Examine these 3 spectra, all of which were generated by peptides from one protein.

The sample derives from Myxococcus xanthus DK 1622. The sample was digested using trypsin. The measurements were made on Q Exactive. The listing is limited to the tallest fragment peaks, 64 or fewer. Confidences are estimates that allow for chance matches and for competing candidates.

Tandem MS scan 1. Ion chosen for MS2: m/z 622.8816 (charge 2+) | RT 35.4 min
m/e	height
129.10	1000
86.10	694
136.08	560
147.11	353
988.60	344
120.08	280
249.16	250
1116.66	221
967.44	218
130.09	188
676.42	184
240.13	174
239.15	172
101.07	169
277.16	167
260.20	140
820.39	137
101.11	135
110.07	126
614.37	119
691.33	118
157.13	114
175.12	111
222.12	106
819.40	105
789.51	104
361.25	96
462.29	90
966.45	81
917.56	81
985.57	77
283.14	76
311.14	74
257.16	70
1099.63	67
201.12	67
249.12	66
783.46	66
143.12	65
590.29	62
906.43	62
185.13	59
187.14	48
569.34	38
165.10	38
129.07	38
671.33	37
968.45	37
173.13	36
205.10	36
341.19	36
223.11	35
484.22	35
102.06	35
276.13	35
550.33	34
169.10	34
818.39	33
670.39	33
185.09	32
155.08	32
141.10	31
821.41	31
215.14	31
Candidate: KQAQITLTTIK [99%]
Fragment ions: y1+ = 147.11 | y2+ = 260.20 | y3+ = 361.25 | y4+ = 462.29 | y6+ = 676.42 | y7+ = 789.51 | y8+ = 917.56 | y9+ = 988.60 | y10+ = 1116.66 | b2+ = 257.16 | b5+ = 569.34 | b6+ = 670.39 | b7+ = 783.46 | b9+ = 985.57 | y1-H2O+ = 129.10 | y1-NH3+ = 130.09 | y10-NH3+ = 1099.63 | b2-H2O+ = 239.15 | b2-NH3+ = 240.13 | a1+ = 101.11 | p-NH3++ = 614.37 | internal IT-CO = 187.14 | internal IT = 215.14 | imm. L/I = 86.10 | imm. Q = 101.07

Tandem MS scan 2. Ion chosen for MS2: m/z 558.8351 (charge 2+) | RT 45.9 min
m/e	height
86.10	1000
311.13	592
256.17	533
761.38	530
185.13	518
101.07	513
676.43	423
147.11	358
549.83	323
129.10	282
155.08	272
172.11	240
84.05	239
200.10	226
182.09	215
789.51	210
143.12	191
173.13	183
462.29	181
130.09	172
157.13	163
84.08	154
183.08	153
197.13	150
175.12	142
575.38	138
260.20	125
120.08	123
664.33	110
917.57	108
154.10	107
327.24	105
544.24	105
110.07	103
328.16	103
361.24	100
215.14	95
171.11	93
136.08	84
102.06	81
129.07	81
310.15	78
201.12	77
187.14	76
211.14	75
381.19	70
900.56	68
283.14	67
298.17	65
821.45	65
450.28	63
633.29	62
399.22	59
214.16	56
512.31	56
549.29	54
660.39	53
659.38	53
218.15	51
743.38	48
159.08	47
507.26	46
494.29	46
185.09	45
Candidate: QAQITLTTIK [99%]
Fragment ions: y1+ = 147.11 | y2+ = 260.20 | y3+ = 361.24 | y4+ = 462.29 | y5+ = 575.38 | y6+ = 676.43 | y7+ = 789.51 | y8+ = 917.57 | b2+ = 200.10 | b3+ = 328.16 | y1-H2O+ = 129.10 | y1-NH3+ = 130.09 | y8-H2O++ = 450.28 | b2-H2O+ = 182.09 | b2-NH3+ = 183.08 | b3-H2O+ = 310.15 | b3-NH3+ = 311.13 | a1+ = 101.07 | a2+ = 172.11 | p-H2O++ = 549.83 | internal IT-CO = 187.14 | internal IT-H2O = 197.13 | internal IT = 215.14 | imm. Q-NH3 = 84.05 | imm. K-NH3 = 84.08 | imm. L/I = 86.10

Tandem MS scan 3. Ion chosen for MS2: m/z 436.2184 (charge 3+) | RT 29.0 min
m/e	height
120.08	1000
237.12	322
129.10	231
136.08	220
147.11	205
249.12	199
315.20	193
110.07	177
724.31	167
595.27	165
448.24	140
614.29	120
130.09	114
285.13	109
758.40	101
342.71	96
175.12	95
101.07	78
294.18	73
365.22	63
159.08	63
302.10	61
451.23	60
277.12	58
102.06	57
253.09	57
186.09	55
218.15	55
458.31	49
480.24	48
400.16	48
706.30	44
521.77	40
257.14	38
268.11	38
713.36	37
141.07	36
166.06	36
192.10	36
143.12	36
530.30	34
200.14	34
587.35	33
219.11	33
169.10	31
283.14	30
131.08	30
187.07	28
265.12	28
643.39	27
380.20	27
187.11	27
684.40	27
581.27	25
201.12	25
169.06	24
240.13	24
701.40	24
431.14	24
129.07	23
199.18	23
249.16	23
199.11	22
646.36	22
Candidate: TYFHDISQPAK [99%]
Fragment ions: y1+ = 147.11 | y2+ = 218.15 | y3+ = 315.20 | y5+ = 530.30 | y7+ = 758.40 | y8++ = 448.24 | y9++ = 521.77 | b2+ = 265.12 | y1-H2O+ = 129.10 | y1-NH3+ = 130.09 | y2-H2O+ = 200.14 | y2-NH3+ = 201.12 | y5-NH3++ = 257.14 | a2+ = 237.12 | internal PA = 169.10 | internal HD = 253.09 | internal FH = 285.13 | internal FHD = 400.16 | imm. Q = 101.07 | imm. H = 110.07 | imm. F = 120.08 | imm. Y = 136.08

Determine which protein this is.
Fic family protein (MXAN_2985, Q1D829).

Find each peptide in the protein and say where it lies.
KQAQITLTTIK (136-146), QAQITLTTIK (137-146), TYFHDISQPAK (194-204).

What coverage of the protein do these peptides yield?
They cover 7% of the protein, 22 of its 319 residues.